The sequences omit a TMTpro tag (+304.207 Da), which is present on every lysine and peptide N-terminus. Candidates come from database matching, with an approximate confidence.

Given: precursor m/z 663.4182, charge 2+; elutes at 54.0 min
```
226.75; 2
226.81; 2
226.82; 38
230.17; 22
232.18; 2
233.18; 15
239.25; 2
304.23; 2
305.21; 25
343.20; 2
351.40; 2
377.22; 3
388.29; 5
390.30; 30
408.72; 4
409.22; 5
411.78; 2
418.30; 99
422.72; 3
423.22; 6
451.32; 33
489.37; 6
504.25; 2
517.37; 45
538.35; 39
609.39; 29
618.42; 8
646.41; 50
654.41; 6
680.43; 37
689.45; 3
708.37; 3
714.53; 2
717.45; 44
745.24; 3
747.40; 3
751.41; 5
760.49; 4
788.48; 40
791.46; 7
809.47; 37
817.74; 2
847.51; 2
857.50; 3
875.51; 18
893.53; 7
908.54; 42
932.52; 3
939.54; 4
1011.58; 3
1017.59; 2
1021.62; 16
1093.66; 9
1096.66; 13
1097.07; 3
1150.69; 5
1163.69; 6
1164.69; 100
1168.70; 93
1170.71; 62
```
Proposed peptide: LVEAASK
Confidence in the match: secure, 99%
Other possibilities: none
Mods: only the fixed ones
Molecular formula: C47[13C]14H106N10[15N]4O17
Monoisotopic mass: 1324.8211 Da
Precursor mass error: +0.5 ppm
Backbone bonds with an ion: 6 of 6
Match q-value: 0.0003
Source protein: Large ribosomal subunit protein uL24 (rplX, Q6MPB7)
Residues: 66-72
Taxon: Bdellovibrio bacteriovorus
Peak annotations:
- 451.32: y1
- 538.35: y2
- 609.39: y3
- 680.43: y4
- 809.47: y5
- 908.54: y6
- 418.30: b1
- 517.37: b2
- 646.41: b3
- 717.45: b4
- 788.48: b5
- 875.51: b6
- 791.46: y5-18
- 857.50: b6-18
- 390.30: a1
- 489.37: a2
- 618.42: a3
- 689.45: a4
- 760.49: a5
- 654.41: parent-18^2
- 305.21: intact tag

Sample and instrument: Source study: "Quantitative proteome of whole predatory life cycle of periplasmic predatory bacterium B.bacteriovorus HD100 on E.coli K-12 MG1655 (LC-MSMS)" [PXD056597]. The sample was prepared from Bdellovibrio bacteriovorus HD100. Recorded for this sample: strain: HD100 and K-12 MG1655; material: cell pellet; genotype: wild type; medium: Ca/HEPES buffer. The digest was prepared with trypsin. Analysis was carried out on Orbitrap Fusion Lumos.